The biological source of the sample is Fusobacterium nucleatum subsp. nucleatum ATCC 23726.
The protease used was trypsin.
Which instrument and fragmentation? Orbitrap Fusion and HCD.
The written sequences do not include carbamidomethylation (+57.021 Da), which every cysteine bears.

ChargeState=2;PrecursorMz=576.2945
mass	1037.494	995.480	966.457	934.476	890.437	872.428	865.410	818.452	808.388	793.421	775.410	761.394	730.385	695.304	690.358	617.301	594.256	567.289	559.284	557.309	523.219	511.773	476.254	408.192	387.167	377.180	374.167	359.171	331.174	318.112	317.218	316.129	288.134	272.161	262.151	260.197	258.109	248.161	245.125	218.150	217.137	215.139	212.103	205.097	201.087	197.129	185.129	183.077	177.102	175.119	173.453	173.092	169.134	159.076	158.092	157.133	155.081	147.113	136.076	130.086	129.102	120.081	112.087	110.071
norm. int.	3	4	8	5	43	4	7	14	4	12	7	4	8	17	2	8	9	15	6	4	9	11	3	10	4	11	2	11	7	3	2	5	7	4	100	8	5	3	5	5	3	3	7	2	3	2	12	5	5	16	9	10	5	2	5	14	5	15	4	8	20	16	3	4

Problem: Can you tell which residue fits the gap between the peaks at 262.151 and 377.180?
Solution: Measured gap 115.029 versus residue mass 115.027: a match to aspartate (D).

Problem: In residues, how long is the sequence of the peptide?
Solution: 10 residues.

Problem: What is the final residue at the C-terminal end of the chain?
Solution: Arginine, symbol R.

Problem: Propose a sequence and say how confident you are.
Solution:
1) EAGFLTRDSR	very high

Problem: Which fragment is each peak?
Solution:
175.12 → y1
262.15 → y2
377.18 → y3
476.25 → y8^2
511.77 → y9^2
201.09 → b2
258.11 → b3
775.41 → b7
890.44 → b8
158.09 → y1-NH3
245.13 → y2-NH3
359.17 → y3-H2O
617.30 → y5-NH3
730.39 → y6-NH3
934.48 → y8-NH3
183.08 → b2-H2O
387.17 → b4-H2O
872.43 → b8-H2O
173.09 → a2
567.29 → precursor-H2O^2
177.10 → int GF-CO
197.13 → int LT-H2O
205.10 → int GF
215.14 → int LT
112.09 → Imm-R-NH3
120.08 → Imm-F
Likely interfering peptide: IATGLTADCTK [z=2] - y1 147.11, b2 185.13, y2 248.16, y3 408.19, y4 523.22, y5 594.26, y6 695.30, y7 808.39, y8 865.41, y9 966.46, y10 1037.49